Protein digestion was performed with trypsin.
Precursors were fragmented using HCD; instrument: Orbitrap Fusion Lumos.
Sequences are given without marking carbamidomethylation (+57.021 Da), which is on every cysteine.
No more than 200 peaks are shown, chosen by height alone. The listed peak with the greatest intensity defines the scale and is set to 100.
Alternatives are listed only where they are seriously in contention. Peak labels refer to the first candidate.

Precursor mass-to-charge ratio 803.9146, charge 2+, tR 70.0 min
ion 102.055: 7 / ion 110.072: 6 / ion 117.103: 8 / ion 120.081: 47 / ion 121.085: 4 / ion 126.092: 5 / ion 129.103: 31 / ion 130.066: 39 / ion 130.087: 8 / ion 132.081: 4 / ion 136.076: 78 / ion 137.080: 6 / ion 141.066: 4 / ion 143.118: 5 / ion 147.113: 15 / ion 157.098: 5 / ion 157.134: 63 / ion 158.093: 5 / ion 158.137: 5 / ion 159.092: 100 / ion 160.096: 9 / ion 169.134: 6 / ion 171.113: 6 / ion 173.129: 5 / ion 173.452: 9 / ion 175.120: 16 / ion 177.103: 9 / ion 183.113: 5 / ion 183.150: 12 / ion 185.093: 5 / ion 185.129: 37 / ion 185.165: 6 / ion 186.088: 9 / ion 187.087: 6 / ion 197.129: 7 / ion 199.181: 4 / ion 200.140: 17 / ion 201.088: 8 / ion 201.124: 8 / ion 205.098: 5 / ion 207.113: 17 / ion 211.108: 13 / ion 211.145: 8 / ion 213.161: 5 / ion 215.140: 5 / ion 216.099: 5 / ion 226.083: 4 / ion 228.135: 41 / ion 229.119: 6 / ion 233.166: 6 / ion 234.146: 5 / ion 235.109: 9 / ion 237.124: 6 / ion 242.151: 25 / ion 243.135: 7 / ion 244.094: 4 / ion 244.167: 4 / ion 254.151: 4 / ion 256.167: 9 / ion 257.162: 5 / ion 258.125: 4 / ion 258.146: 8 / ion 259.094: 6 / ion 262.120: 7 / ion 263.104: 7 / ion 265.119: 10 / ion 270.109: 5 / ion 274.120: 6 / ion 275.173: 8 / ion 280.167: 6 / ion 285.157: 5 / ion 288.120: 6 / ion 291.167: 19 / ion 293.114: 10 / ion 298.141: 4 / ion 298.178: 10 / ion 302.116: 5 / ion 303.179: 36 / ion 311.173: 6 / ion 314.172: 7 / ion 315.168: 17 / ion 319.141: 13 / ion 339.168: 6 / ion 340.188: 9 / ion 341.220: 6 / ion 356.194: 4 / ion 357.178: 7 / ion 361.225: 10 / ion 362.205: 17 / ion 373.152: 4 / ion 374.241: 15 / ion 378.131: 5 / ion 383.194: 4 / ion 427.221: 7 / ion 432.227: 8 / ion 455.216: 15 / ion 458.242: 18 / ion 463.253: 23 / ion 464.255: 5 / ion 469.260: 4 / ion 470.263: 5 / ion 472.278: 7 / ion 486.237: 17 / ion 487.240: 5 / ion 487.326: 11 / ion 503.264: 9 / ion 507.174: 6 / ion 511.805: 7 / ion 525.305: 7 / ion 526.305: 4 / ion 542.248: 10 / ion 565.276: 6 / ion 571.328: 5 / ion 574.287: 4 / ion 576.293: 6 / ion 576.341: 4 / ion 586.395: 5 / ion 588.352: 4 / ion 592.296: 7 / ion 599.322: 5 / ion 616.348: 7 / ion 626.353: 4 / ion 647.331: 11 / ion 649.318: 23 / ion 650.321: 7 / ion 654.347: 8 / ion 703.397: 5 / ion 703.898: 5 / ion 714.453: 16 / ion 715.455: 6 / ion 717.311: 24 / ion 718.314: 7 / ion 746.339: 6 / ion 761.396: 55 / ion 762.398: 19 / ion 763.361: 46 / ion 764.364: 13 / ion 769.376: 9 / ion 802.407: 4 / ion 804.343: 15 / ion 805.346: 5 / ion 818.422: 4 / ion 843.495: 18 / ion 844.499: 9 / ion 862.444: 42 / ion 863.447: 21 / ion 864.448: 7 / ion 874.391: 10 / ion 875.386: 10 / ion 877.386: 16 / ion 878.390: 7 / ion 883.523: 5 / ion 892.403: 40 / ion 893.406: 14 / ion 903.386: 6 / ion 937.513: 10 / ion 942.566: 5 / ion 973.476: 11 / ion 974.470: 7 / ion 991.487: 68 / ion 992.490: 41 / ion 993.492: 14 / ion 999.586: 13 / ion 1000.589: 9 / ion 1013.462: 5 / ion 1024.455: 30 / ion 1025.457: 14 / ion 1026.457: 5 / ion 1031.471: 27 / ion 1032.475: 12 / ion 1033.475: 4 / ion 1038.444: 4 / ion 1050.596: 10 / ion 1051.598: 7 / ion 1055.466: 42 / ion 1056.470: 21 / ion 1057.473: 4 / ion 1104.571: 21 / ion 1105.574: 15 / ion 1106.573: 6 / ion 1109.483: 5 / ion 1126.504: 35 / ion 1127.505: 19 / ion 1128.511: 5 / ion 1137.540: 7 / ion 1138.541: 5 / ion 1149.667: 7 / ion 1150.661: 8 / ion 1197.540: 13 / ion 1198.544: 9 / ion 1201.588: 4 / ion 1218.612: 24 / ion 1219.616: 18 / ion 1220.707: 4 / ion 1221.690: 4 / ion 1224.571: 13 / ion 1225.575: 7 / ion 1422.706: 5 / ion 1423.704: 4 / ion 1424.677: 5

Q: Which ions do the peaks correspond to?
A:
mz,ion
175.120,y1
303.179,y3
565.276,y5
761.396,y7
862.444,y8
991.487,y9
1104.571,y10
1218.612,y11
1422.706,y13
185.129,b2
242.151,b3
503.264,b5
616.348,b6
158.093,y1-NH3
973.476,y9-H2O
1201.588,y11-NH3
486.237,b5-NH3
599.322,b6-NH3
157.134,a2
588.352,a6
244.094,int(DGA)
280.167,int(TPV-H2O)
298.178,int(TPV)
319.141,int(GFN)
339.168,int(NIE-H2O)
357.178,int(NIE)
427.221,int(ETPV)
432.227,int(LGFN)
102.055,imm. E
120.081,imm. F
121.085,imm. F isotope
158.137,a2 isotope
487.240,b5-NH3 isotope
762.398,y7 isotope
863.447,y8 isotope
864.448,y8 2nd isotope
992.490,y9 isotope
993.492,y9 2nd isotope
1105.574,y10 isotope
1106.573,y10 2nd isotope
1219.616,y11 isotope
1423.704,y13 isotope

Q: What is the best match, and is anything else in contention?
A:
1. ALGFNIETPVFDGAR (confident, 99%)

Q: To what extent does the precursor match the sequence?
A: Since the calculated m/z is 803.9148, the error works out to -0.3 ppm.

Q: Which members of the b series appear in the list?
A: b2, b3, b5 and b6.

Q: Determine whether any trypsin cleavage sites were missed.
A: Missed cleavages: none.